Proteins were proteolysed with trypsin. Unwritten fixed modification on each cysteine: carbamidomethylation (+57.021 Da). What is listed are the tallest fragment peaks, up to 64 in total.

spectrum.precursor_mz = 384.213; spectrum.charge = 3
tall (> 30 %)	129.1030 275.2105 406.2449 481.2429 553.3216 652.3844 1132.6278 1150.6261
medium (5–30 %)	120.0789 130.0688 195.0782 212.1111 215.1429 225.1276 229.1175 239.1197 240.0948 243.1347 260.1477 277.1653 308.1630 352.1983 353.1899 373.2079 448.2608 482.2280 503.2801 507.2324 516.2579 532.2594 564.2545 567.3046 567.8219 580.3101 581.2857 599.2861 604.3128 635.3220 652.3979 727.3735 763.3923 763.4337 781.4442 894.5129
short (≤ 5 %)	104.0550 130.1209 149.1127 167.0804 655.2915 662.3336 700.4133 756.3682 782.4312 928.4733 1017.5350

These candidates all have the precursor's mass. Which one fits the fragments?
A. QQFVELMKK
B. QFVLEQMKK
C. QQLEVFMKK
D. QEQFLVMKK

Choose C, QQLEVFMKK. Ion types: b and y; matched: 3 for A, 2 for B, 6 for C and 2 for D.

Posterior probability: 99%
Peaks accounted for:
y2 +KK 275.21
y3 +M 406.24
y4 +F 553.32
y4^2+ 277.17
y5 +V 652.38
y6 +E 781.44
y7 +L 894.51
y1-H2O 129.10
y6-H2O 763.43
y8-NH3^2+ 503.28
b2-H2O 239.12
b2-NH3 240.09
b3-H2O 352.20
b3-NH3 353.19
b4-H2O 481.24
b4-NH3 482.23
b5-H2O 580.31
b5-NH3 581.29
b6-H2O 727.37
int(EV) 229.12
int(LE) 243.13
int(EVFM) 507.23
Imm-M 104.06
Imm-F 120.08